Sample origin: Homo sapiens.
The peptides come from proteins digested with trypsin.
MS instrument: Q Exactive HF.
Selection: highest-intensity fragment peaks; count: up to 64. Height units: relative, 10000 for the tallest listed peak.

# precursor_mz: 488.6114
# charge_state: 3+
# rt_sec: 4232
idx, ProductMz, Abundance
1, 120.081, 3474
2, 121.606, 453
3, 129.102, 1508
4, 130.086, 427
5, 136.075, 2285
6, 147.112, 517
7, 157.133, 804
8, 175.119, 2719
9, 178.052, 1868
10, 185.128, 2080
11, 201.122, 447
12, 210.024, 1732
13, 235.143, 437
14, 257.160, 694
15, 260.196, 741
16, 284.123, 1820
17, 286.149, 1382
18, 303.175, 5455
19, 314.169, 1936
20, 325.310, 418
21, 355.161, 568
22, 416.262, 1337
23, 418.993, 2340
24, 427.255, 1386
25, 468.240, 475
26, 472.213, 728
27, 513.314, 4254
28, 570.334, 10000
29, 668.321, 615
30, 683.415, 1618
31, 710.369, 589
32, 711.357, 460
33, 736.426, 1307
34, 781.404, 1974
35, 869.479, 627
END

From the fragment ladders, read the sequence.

The 3+ precursor ion, m/z 488.6114, has neutral mass 1462.812 Da.

Start at 19.018 (water plus a proton) and follow the y series from the C-terminus:
y1 175.119: +156.101 = R
y2 303.175: +128.056 = Q
y3 416.262: +113.087 = L/I
y4 513.314: +97.052 = P
y5 570.334: +57.020 = G
y6 683.415: +113.081 = L/I
y ion 869.479: +186.064 = a gap consistent with W, or A + D, or E + G
From the last y ion to the intact peptide (MH+): 594.34 = a gap of unknown composition

With a proton (1.007) as the starting point, the b ladder from the N-terminus reads:
b2 185.128: +184.121 = a gap consistent with A + L/I
b3 314.169: +129.041 = E
b4 427.255: +113.086 = L/I
b ion 710.369: +283.114 = a gap consistent with P + W
b ion 781.404: +71.035 = A

From b 427.255, y 869.479 and the neutral mass: 168.09 = a gap consistent with A + P
From b 710.369, y 869.479 and the neutral mass: 115.02 = D

Result: <184.121>EL<168.09>DALGPLQR, incomplete where a mass is shown. L = Leu or Ile.

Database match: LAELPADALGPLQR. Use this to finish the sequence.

184.121 Da is LA, whose residues add up to 184.121.
168.09 Da is PA, whose residues add up to 168.090.
Calculated mass 1462.814 Da; observed 1462.812 Da.

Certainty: secure
Matched peaks: 570.334 y5, 303.175 y2, 513.314 y4, 175.119 y1, 185.128 b2, 781.404 b8, 314.169 b3, 284.123 int PAD, 683.415 y6, 427.255 b4, 286.149 y2-17, 416.262 y3, 157.133 a2, 257.160 y4(2+), 869.479 y8, 710.369 b7, 355.161 int PADA, 468.240 int PADAL